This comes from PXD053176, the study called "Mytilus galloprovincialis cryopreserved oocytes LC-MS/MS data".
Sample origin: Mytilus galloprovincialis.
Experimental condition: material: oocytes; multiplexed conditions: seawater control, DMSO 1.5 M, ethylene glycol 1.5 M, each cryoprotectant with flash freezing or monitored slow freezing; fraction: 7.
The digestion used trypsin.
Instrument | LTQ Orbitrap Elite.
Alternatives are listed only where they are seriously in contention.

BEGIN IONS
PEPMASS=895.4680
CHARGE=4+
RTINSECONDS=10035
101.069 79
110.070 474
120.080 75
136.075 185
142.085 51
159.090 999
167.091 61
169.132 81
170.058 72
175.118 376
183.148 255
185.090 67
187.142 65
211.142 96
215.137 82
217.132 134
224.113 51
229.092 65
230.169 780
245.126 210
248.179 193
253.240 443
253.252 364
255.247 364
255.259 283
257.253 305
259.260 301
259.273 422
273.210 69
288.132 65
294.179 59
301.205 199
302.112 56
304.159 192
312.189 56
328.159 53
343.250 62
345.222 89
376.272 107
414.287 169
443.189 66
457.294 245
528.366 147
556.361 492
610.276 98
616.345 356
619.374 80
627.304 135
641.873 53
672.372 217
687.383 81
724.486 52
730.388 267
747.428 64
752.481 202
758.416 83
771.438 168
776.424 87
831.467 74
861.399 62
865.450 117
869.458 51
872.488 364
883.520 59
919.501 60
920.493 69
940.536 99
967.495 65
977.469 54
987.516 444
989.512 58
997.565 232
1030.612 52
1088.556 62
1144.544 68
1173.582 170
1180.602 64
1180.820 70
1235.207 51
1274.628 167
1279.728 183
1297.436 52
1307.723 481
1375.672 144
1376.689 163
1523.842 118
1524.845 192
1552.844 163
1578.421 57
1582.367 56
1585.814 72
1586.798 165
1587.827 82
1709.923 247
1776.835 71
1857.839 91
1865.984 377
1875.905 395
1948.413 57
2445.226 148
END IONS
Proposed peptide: (+229.16)-AISDNYGK(+229.16)PFWQQPITTWDTVNNVGLR
Est. probability: 99%
Mods: a TMT 6/10/11-plex tag on the N-terminus and a TMT 6/10/11-plex tag on K8 | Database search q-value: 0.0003 | Observed mass: 3577.843 Da | Order not fixed by the main ion series: S3-D4, Y6-K8, P9-F10, P14-I15, N22-V24, G25-L26
Matched peaks:
  159.09 Imm-W
  230.17 whole tag
  1307.72 b8
  987.52 y9
  1865.98 b12
  175.12 y1
  872.49 y8
  616.35 b4
  730.39 b5
  672.37 y6
  301.21 b1
  136.08 Imm-Y
  1279.73 a8
  1173.58 y10
  414.29 b2
  771.44 y7
  1274.63 y11
  1375.67 y12
  345.22 y3
  776.42 b10(2+)
  101.07 Imm-Q
  120.08 Imm-F
  1585.81 y14
  273.21 a1
  294.18 internal PIT-H2O
  312.19 internal PIT
  328.16 internal VNN
  869.46 b11(2+)